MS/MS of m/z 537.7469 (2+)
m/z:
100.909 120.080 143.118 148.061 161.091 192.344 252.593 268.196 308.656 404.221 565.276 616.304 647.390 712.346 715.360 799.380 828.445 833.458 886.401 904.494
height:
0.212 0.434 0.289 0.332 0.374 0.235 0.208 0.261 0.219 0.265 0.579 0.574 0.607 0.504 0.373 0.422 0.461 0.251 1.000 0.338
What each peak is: 565.276 y_5, 712.346 y_6 +F, 799.380 y_7 +S, 886.401 y_8 +S, 161.091 a_2, 120.080 imm(F)
Sequences that fit:
1. STSSFSCLSR 0.90
Error: -1.8 ppm; Explained intensity: 42%; Backbone bonds with an ion: 4 of 9; Taxon: Homo sapiens; Residues whose order the peaks leave open: S1-T2, S6-R10

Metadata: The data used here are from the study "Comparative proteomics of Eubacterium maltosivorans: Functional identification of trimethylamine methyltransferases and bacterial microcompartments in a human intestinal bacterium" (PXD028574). Species of origin: Eubacterium maltosivorans. Recorded for this sample: material: cells; medium: basal medium with 2.5 g/L peptone and 2.5 g/L yeast extract; treatment: carnitine; dose: 20 mM; time: late exponential phase. Proteins were subjected to digestion with trypsin. Acquisition: HCD on Orbitrap Exploris 480.